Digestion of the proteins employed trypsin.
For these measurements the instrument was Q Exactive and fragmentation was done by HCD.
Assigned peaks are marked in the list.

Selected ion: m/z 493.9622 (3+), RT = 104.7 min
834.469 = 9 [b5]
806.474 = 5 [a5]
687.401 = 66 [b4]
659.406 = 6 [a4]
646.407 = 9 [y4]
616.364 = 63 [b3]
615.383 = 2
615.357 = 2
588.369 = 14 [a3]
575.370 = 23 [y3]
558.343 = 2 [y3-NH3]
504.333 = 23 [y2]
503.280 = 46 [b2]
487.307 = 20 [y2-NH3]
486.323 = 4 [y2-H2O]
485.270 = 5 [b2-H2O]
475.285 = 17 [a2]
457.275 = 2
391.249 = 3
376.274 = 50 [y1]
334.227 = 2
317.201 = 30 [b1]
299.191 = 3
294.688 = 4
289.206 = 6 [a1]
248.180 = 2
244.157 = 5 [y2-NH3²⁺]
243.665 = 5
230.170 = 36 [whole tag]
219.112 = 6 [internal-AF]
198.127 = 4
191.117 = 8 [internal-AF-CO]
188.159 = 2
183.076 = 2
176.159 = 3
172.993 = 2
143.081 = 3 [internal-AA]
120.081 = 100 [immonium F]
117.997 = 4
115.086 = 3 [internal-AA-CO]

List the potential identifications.
[+229.1629]-SWLAFAAQK[+229.1629] (confidence 0.99)